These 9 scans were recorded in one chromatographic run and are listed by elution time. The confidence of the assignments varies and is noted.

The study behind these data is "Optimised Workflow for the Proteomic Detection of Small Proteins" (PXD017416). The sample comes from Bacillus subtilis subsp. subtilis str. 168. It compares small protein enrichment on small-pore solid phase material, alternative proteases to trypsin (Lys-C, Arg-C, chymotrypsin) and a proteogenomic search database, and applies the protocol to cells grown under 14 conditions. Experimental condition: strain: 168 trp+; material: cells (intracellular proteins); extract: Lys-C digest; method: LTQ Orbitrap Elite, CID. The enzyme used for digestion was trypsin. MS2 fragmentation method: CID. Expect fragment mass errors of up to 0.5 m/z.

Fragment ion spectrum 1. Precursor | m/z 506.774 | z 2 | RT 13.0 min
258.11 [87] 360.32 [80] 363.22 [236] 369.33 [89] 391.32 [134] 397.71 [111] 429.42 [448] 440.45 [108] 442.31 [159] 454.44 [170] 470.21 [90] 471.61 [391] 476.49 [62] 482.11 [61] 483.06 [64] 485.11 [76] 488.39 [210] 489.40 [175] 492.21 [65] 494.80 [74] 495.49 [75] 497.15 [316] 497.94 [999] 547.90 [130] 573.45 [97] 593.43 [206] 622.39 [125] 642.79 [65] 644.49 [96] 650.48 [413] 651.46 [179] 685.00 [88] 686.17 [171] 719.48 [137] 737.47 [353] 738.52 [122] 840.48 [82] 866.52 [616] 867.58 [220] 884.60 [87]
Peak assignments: y3 363.22; b3 369.33; y8^2 429.42; b4 440.45; y4 476.49; precursor-H2O^2 497.94; y5 573.45; y6 644.49; b6 650.48; b6 M+1 651.46; b7-H2O 719.48; b7 737.47; b7 M+1 738.52; b8 866.52; b8 M+1 867.58
Best candidate: [Delta:H(2)C(2)]-EGRAPISEK
ID confidence: favoured

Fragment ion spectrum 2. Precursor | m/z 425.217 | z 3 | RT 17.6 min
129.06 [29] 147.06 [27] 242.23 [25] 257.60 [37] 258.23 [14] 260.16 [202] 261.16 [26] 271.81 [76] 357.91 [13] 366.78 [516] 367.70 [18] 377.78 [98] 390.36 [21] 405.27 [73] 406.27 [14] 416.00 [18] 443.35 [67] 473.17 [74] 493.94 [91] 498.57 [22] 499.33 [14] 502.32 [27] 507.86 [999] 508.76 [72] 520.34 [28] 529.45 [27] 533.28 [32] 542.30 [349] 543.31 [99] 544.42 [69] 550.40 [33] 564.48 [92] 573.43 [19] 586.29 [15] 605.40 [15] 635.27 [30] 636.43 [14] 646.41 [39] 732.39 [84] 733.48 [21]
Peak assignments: y1 147.06; y2-H2O 242.23; y2 260.16; b4^2 271.81; y6^2 366.78; b6^2 377.78; b3 405.27; b3 M+1 406.27; b7^2 443.35; y4-H2O 502.32; b8^2 507.86; y4 520.34; b4 542.30; b4 M+1 543.31; y9-H2O^2 550.40; b9^2 564.48; y5 635.27; y5 M+1 636.43; y6 732.39; y6 M+1 733.48
Best candidate: RTFHPDMEIK
ID confidence: secure
Modified residues: none; Chemical formula: C56H88N16O16S; Bond coverage: 7 of 9

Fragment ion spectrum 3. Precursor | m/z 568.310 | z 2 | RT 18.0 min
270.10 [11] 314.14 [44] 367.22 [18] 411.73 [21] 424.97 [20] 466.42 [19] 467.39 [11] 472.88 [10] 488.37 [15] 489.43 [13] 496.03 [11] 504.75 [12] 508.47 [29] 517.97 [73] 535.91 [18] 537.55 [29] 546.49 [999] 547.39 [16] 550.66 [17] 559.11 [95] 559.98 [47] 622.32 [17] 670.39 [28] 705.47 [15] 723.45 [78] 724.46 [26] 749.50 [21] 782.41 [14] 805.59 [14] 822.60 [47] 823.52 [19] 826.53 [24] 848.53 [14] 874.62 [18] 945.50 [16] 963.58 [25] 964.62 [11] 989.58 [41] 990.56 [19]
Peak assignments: b3 314.14; y7^2 411.73; precursor-H2O^2 559.11; b6 670.39; y6 723.45; y6 M+1 724.46; y7 822.60; y7 M+1 823.52; b8 826.53; b9 989.58
Best candidate: [Delta:H(2)C(2)]-TGEVTRVGYK
ID confidence: probable
Modified residues: an acetaldehyde adduct on the N-terminus; Bond coverage: 5 of 9

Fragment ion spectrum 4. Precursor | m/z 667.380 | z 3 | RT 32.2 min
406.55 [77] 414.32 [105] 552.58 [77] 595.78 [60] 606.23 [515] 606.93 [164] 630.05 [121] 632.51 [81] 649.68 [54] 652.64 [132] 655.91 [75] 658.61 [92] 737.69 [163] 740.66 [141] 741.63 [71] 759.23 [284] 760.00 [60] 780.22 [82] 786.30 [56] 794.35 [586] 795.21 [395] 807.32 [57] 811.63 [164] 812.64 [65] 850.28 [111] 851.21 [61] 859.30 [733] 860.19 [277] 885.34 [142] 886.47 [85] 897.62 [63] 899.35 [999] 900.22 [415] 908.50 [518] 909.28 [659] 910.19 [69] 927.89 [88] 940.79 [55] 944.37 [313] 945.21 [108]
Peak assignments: nothing assigned
Best candidate: none found

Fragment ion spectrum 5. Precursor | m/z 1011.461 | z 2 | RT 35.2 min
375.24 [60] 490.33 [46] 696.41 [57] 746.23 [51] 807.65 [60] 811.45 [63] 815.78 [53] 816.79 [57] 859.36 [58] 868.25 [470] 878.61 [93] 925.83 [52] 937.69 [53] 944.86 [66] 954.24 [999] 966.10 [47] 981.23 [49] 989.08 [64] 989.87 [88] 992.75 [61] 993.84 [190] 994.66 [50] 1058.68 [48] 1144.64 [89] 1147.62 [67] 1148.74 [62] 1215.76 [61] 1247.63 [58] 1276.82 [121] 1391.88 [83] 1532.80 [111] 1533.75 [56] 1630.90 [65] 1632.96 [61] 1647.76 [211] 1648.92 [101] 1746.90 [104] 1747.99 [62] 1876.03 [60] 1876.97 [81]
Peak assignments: y3 375.24; y4 490.33; y12^2 696.41; b7 746.23; y7 807.65; y14^2 811.45; y15^2 868.25; y8 878.61; y16^2 925.83; y17^2 954.24; b10 1144.64; y10 1147.62; b11 1215.76; y11 1276.82; y12 1391.88; b14 1532.80; b14 M+1 1533.75; b15-NH3 1630.90; b15 1647.76; b15 M+1 1648.92; b16 1746.90; b16 M+1 1747.99; b17 1876.03; b17 M+1 1876.97
Best candidate: N[Deamidated]GDITEDELRASTEDVQ[Deamidated]K
ID confidence: probable
Modified residues: deamidation on N1 and deamidation on Q17; Chemical formula: C81H132N22O38; Bond coverage: 13 of 17

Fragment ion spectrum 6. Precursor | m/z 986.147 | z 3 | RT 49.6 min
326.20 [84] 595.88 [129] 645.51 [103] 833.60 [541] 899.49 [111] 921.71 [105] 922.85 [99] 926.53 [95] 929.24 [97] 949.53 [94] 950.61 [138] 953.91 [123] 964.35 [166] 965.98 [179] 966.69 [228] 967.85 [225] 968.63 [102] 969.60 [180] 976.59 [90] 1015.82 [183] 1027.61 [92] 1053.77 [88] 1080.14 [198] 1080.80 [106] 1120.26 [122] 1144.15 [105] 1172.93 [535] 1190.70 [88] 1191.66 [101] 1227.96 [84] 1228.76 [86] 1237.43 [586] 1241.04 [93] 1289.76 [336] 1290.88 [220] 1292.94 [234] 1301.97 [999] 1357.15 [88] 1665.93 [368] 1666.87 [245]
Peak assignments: b10^2 595.88; b11^2 645.51; y15^2 833.60; b8 899.49; y24^3 929.24; y9 949.53; y17^2 964.35; b9 1027.61; b10 1190.70; b21^2 or y22-H2O^2 1241.04; b11 1289.76; b11 M+1 1290.88; y15 1665.93; y15 M+1 1666.87
Best candidate: AVRELSGWQYVPVTC[Carbamidomethyl]MQEMDVTGGLK at M+2
ID confidence: probable
Modified residues: carbamidomethylation on C15; Chemical formula: C128H204N34O40S3; Bond coverage: 6 of 25

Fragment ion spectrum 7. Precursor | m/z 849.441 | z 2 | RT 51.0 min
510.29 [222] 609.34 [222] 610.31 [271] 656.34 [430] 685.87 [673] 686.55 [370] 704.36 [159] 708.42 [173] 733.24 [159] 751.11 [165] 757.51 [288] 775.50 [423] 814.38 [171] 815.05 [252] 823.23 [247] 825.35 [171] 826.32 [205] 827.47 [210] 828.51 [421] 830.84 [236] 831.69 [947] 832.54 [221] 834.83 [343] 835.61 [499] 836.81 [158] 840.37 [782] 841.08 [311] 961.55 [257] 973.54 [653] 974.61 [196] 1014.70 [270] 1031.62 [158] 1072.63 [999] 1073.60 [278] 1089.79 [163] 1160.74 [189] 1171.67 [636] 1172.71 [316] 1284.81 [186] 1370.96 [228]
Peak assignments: nothing assigned
Best candidate: unassigned

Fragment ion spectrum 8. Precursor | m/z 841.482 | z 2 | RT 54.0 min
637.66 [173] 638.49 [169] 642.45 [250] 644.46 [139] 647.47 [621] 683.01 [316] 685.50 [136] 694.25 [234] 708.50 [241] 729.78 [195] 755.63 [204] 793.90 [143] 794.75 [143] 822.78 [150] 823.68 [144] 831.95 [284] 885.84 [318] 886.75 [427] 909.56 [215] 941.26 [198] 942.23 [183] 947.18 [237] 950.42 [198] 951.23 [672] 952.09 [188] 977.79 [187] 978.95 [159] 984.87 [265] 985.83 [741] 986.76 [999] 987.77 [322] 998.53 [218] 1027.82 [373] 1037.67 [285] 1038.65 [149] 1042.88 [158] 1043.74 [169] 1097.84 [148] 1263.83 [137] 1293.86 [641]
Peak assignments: nothing assigned
Best candidate: no confident match

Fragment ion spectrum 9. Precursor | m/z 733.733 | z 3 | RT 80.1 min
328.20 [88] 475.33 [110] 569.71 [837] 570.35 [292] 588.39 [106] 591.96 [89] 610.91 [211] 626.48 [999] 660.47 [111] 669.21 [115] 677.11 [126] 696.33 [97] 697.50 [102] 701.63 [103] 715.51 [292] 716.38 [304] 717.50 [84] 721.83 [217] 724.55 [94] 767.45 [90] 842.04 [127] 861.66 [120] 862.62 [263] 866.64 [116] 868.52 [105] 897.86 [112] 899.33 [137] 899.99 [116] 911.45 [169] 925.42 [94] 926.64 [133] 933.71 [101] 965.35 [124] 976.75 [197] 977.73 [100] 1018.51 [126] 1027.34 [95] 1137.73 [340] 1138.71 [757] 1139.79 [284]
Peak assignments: b12-H2O^2 610.91; y6 660.47; b6 696.33; b7 767.45; y8 862.62; b8 866.64; b17-H2O^2 868.52; y10 1018.51; b20^2 1027.34
Best candidate: [Delta:H(2)C(2)]-LNDTLIAVVDTGVDSTLADLK
ID confidence: outside chance